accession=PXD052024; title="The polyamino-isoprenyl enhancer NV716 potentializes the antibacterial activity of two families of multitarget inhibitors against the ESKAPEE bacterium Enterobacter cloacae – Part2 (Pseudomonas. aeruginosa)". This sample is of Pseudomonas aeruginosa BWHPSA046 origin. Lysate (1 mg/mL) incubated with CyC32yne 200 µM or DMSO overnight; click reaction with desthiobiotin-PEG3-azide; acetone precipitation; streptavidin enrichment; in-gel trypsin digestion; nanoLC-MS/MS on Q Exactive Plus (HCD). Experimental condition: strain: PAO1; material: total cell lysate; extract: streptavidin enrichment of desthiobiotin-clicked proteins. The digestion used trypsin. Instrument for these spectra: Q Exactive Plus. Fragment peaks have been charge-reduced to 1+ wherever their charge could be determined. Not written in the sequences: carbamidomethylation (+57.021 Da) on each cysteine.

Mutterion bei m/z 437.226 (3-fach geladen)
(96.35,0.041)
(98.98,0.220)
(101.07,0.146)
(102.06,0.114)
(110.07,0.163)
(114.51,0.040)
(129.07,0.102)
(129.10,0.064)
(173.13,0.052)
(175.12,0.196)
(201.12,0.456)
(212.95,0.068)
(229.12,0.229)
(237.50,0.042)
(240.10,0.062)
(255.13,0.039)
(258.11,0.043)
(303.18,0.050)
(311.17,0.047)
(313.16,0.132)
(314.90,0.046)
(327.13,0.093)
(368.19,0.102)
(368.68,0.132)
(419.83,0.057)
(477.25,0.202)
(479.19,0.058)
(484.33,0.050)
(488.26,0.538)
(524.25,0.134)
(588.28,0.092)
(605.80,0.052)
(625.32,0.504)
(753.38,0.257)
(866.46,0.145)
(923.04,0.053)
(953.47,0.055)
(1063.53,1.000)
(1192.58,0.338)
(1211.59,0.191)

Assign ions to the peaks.
y1 at 175.12, y2 at 303.18, y4 at 488.26, y5 at 625.32, y5^2 at 313.16, y6 at 753.38, y7 at 866.46, y8^2 at 477.25, y10^2 at 605.80, b2 at 229.12, y6-NH3^2 at 368.68, y9-H2O at 1063.53, y10-H2O at 1192.58, a2 at 201.12, EQ-H2O internal at 240.10, EQ internal at 258.11, immonium Q at 101.07, immonium E at 102.06, immonium H at 110.07

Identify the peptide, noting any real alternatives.
VEQSIQHGQQR (firm, 99%)

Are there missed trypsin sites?
None.

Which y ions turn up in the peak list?
y1, y2, y4, y5, y6, y7, y8 and y10.

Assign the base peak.
You are looking at y9-H2O at m/z 1063.53, which corresponds to the last 9 residues (QSIQHGQQR), charge 1+ after loss of water.

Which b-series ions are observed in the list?
b2.